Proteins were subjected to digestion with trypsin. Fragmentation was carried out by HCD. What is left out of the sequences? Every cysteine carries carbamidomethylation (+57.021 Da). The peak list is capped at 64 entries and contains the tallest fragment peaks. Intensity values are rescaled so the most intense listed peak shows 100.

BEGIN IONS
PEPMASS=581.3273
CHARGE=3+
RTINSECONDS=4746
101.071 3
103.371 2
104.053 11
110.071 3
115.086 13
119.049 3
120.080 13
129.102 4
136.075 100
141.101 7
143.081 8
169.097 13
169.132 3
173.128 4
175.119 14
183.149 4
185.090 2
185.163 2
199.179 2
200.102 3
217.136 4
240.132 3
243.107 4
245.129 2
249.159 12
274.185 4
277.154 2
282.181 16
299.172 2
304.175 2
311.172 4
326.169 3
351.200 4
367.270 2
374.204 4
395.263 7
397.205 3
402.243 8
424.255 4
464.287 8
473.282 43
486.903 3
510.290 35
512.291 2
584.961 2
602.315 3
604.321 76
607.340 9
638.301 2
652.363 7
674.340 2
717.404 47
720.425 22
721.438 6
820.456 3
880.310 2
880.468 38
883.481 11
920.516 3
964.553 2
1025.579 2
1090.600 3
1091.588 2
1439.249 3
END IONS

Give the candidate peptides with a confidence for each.
- AAPALIDPLYLMAQVR, probability 0.99

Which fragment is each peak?
imm. Y (136.075), y5 (604.321), y6 (717.404), y4 (473.282), y7 (880.468), internal PALID (510.290), internal PAL (282.181), y1 (175.119), internal AP (169.097), a2 (115.086), internal LY-CO (249.159), imm. M (104.053), internal PALIDP (607.340), y3 (402.243), b2 (143.081), b7 (652.363), internal PALI (395.263), internal AP-CO (141.101), y2 (274.185), b5 (424.255), b4 (311.172), internal PLY (374.204), internal LM-CO (217.136), internal IDP (326.169), b3 (240.132), y9 (1090.600), imm. Q (101.071), internal AQ (200.102), internal AQV (299.172), internal LY (277.154), internal LM (245.129), b10 (1025.579)

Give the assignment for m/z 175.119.
That's y1 at m/z 175.119, in other words the last residue (R), charge 1+.

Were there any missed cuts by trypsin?
Count: 0.